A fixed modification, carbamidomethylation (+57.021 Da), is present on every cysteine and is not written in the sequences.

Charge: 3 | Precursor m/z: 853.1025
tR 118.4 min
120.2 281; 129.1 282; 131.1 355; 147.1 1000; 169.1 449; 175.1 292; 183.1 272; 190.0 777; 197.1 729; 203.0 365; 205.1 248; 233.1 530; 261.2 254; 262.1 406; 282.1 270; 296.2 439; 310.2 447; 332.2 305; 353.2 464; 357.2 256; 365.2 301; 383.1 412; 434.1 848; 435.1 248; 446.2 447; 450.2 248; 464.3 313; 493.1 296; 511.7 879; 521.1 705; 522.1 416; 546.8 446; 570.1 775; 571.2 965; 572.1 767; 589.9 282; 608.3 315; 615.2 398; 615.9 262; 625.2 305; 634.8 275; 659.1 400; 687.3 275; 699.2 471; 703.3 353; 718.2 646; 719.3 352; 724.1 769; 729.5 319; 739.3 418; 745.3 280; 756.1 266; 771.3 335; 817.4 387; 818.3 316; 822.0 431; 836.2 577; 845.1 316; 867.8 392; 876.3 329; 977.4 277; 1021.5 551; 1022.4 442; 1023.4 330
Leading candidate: [Acetyl]-M[Oxidation]EDSSLPVVPAPIAAPGPAPSATAPR (good, 90%)
Mods: acetylation on the N-terminus and oxidation on M1 | Monoisotopic mass: 2556.2894 Da | Precursor error: -1.5 ppm | Share of listed intensity explained: 20% | Source protein: Flt3-interacting zinc finger protein 1 (Fiz1, Q9WTJ4) | Position in protein: 1-26 | Protein's organism: Mus musculus | Order not shown by the fragments: E2-D3, S5-V9, P10-A11, P12-A15, G17-P25
Explained peaks:
y1	175.1
b1	190.0
b4++	261.2
b3	434.1
b3 13C	435.1
a4	493.1
b4	521.1
y15++	687.3
y17++	771.3
b16++	817.4
y11	1021.5
y11 13C	1022.4

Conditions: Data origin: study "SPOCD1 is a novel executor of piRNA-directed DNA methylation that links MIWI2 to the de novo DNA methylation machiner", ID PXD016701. Source species: Mus musculus. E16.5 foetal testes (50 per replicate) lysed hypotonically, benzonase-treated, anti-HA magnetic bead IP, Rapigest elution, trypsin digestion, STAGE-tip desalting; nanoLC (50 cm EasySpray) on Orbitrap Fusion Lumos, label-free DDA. Sample details: material: foetal testis; time: embryonic day 16.5; genotype: wild type; treatment: benzonase; extract: anti-HA immunoprecipitation. Enzymatic digestion was performed using trypsin. Instrument: Orbitrap Fusion Lumos, HCD. Fragments were measured at unit resolution, so match them within 0.5 m/z.